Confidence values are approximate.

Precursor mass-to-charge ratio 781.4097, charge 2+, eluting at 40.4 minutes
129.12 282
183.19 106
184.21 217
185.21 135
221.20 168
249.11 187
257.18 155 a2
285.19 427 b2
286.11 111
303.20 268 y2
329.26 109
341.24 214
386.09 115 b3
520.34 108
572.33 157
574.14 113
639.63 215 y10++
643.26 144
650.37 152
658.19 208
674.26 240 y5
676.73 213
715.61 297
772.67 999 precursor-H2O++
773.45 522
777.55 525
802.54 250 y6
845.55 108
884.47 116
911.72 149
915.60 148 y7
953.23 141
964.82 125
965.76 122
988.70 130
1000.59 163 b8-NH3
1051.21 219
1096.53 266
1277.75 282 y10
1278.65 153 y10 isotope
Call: FHTNFLKEIEQR
How sure: 0.99
Modifications: none
Calculated monoisotopic mass: 1560.8049 Da
Matched intensity: 39%
Taxon: Mus musculus

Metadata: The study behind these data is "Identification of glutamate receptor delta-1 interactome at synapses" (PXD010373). The sample was taken from Mus musculus. The study maps proteins that bind the glutamate receptor delta-1 (GluD1) at developing synapses, to explain how it organises inhibitory synapses. GluD1 was immunoprecipitated from synaptic membrane fractions of postnatal day 15 mouse brains in three independent replicates, each compared with a control pull-down using total rabbit IgG. Sample details: strain: Swiss; material: brain synaptic membrane fraction; time: postnatal day 15; extract: immunoprecipitation, on-bead tryptic digest. The enzyme used for digestion was trypsin. Acquisition: HCD on Orbitrap Fusion Lumos. Fragment m/z values are accurate only to about 0.5.